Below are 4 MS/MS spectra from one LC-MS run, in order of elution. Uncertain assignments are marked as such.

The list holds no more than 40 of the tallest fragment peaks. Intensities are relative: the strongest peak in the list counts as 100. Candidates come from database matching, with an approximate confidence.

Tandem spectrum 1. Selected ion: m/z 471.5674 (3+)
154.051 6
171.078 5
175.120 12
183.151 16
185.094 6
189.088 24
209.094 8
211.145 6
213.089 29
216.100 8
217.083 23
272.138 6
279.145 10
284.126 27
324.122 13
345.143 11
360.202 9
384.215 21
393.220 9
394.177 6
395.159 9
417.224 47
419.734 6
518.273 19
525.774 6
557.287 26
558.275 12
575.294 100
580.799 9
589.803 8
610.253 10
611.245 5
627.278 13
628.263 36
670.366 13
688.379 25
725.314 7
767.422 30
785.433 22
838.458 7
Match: SQ(deam)QPDAPLGTGANR
Estimated probability: 65%
Lower-ranked matches: SQQ(deam)PDAPLGTGANR - 35%
The site of the modification is ambiguous.
Explained peaks for the first candidate:
175.120,y1
183.151,int PL-CO
185.094,int PD-CO
189.088,a2
211.145,int PL
213.089,int PD
216.100,int GTG
217.083,b2
272.138,y2-NH3
279.145,y6-H2O²⁺
284.126,int PDA
345.143,b3
360.202,y3
384.215,y8-H2O²⁺
393.220,y8²⁺
417.224,y4
419.734,y9-H2O²⁺
518.273,y5
525.774,y11-H2O²⁺
557.287,y6-H2O
575.294,y6
589.803,y12-H2O²⁺
610.253,b6-H2O
628.263,b6
670.366,y7-H2O
688.379,y7
725.314,b7
767.422,y8-H2O
785.433,y8
838.458,y9-H2O

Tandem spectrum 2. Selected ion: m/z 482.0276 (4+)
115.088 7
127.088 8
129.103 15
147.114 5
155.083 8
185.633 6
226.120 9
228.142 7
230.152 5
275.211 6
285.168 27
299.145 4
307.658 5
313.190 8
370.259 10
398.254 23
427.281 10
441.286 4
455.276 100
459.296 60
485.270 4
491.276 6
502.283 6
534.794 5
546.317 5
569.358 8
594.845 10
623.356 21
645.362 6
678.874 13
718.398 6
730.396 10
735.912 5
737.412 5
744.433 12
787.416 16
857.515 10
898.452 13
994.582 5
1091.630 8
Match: RQLGPQGPPHLVADPSKK
Estimated probability: 99%
Explained peaks:
127.088,int GP-CO
129.103,y1-H2O
147.114,y1
155.083,int GP
226.120,int PQ
228.142,b4²⁺
230.152,y4²⁺
275.211,y2
285.168,b2
313.190,int PSK
370.259,a3
398.254,b3
427.281,a4
441.286,y4-H2O
455.276,b4
459.296,y4
534.794,b10²⁺
546.317,y10²⁺
594.845,y11²⁺
623.356,y12²⁺
645.362,y6
678.874,y13-NH3²⁺
735.912,y14²⁺
737.412,b7
744.433,y7
857.515,y8
994.582,y9
1091.630,y10

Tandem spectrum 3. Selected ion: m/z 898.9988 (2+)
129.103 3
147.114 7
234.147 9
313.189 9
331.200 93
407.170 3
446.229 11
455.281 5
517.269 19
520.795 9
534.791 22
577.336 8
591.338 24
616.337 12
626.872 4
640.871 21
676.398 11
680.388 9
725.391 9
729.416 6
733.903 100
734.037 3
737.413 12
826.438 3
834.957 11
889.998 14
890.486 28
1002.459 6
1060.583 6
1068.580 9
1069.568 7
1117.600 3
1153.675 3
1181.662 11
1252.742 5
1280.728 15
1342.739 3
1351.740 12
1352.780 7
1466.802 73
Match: RQLGPQGPPHLVADPSK
Estimated probability: 99%
Explained peaks:
129.103,y1-H2O
147.114,y1
234.147,y2
313.189,y3-H2O
331.200,y3
446.229,y4
455.281,b4
517.269,y5
534.791,b10²⁺
591.338,b11²⁺
616.337,y6
640.871,b12²⁺
676.398,b13²⁺
680.388,b6
725.391,b14-NH3²⁺
729.416,y7
733.903,b14²⁺
737.413,b7
889.998,p-H2O²⁺
890.486,p-NH3²⁺
1060.583,y10
1068.580,b10
1117.600,y11
1153.675,a11
1181.662,b11
1252.742,a12
1280.728,b12
1342.739,y13
1466.802,b14

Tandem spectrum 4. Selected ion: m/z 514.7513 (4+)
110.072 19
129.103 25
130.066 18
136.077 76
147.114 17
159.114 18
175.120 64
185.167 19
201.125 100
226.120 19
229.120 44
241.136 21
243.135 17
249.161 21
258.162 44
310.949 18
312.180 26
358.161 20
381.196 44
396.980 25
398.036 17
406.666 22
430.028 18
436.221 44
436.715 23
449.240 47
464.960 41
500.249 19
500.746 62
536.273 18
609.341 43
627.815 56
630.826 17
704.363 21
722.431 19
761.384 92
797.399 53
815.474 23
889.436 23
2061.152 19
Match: (carb)-DLELPWLEQQGPASHHR
Estimated probability: 90%
Explained peaks:
110.072,immonium H
175.120,y1
226.120,int GPA
312.180,y2
381.196,y7²⁺
436.221,y8-H2O²⁺
436.715,y8-NH3²⁺
449.240,y3
500.249,y9-H2O²⁺
500.746,y9-NH3²⁺
536.273,y4
704.363,y6
761.384,y7
889.436,y8

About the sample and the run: Sample from Homo sapiens. enzyme=trypsin. Ions fragmented via HCD.